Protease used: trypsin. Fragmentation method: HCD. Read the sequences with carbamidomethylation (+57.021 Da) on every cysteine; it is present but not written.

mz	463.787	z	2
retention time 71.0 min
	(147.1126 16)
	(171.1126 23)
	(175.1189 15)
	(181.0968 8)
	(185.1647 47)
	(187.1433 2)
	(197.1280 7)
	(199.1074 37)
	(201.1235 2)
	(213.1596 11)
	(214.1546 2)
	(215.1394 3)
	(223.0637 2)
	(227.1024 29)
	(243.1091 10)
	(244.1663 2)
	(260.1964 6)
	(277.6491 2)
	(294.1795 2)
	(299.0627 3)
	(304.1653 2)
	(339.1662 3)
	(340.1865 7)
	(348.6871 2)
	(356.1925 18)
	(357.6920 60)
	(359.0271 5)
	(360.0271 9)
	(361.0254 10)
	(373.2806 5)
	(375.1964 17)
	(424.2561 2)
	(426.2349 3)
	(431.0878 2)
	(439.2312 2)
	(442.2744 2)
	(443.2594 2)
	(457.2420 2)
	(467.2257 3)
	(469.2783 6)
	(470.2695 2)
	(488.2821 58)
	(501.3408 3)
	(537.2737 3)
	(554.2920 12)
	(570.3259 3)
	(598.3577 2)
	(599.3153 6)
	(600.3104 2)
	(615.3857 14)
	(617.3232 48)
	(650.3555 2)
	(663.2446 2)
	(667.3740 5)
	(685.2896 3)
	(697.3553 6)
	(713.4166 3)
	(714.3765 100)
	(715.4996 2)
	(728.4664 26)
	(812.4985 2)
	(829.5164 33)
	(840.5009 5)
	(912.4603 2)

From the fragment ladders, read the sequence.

The precursor ion (m/z 463.787, charge 2+) has a neutral mass of 925.559 Da.

Starting from water plus a proton (19.018), the y series reads from the C-terminus:
y1 147.1126: +128.0948 = K
y2 260.1964: +113.0838 = L/I
y3 373.2806: +113.0842 = L/I
y4 501.3408: +128.0602 = Q
y5 615.3857: +114.0449 = N
y6 728.4664: +113.0807 = L/I
y7 829.5164: +101.0500 = T
End of the y ladder to MH+: 97.05 = P

b series read N-terminus first; origin at a proton (1.007):
b2 199.1074: +198.1001 = a gap (could be P + T, in either order)
b4 426.2349: +227.1275 = a gap (could be A + R, or L/I + N, or Q + V, in either order)
b5 554.2920: +128.0571 = Q
b6 667.3740: +113.0820 = L/I
Delta mass, final b ion to full peptide (MH+ minus water): 241.18 = a gap (could be K + L/I, in either order)

Sequence matched: PTINQLIK (theoretical mass 925.560 Da). These steps cannot tell L from I.

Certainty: very high
Peak identities:
* 147.1126 = y1+ +K
* 260.1964 = y2+ +I
* 373.2806 = y3+ +L
* 501.3408 = y4+ +Q
* 615.3857 = y5+ +N
* 728.4664 = y6+ +I
* 829.5164 = y7+ +T
* 199.1074 = b2+ +PT
* 426.2349 = b4+ +IN
* 554.2920 = b5+ +Q
* 667.3740 = b6+ +L
* 598.3577 = y5-NH3+
* 181.0968 = b2-H2O+
* 294.1795 = b3-H2O+
* 650.3555 = b6-NH3+
* 171.1126 = a2+
* 356.1925 = internal INQ
* 457.2420 = internal TINQ
* 469.2783 = internal INQL
Apparently also in the isolation window: VLPEIAER (2+), giving y1+ 175.1189, b2+ 213.1596, y3+ 375.1964, y4+ 488.2821, y5+ 617.3232, y6+ 714.3765